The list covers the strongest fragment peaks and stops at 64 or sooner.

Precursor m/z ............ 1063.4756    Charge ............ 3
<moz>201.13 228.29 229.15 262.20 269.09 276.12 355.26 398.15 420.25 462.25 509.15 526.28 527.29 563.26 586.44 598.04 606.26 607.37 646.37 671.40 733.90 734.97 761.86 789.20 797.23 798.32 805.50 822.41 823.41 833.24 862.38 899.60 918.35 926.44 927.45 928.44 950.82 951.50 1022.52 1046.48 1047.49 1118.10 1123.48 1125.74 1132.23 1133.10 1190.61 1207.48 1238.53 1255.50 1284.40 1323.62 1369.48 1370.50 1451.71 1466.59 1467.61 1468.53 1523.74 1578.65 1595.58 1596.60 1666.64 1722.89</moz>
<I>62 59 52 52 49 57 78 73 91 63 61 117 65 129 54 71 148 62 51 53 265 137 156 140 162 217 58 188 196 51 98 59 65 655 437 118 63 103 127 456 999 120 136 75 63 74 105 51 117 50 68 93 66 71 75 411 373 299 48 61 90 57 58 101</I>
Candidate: NLDRLEGQPGNEQAAEPMDTAESEGEASSR (prob. 99%)
Monoisotopic mass: 3187.3960 Da | Mass error: +2.8 ppm | Share of listed intensity explained: 53% | Bond coverage: 17 of 29 | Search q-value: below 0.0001 | Observed mass: 3187.405 Da | Residues whose order the peaks leave open: N1-L2, D3-Q8, P9-N11, S23-E24, G25-E26, A27-S28, S29-R30
Assignments:
262.20	y2 +SR
420.25	y4 +AS
606.26	y6 +GE
822.41	y8 +SE
951.50	y9 +E
1022.52	y10 +A
1123.48	y11 +T
1238.53	y12 +D
1369.48	y13 +M
1466.59	y14 +P
733.90	y14++
1595.58	y15 +E
1666.64	y16 +A
1132.23	y22++
228.29	b2 +NL
926.44	b8
598.04	b11++ +PGN
1323.62	b12 +E
1451.71	b13 +Q
761.86	b14++ +A
797.23	b15++ +A
1722.89	b16 +E
862.38	b16++
1578.65	y15-NH3
798.32	b7 or y15++
607.37	y6 isotope
927.45	b8 isotope
1370.50	y13 isotope
1467.61	y14 isotope
1596.60	y15 isotope

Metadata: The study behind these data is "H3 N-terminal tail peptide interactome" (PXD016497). The analysed material came from Xenopus laevis. Experimental condition: material: egg extract; extract: biotinylated H3.3 N-terminal tail peptide pull-down, streptavidin beads. enzyme=trypsin. How were the spectra acquired? On Orbitrap Fusion, using HCD. Fragment m/z values are accurate only to about 0.5.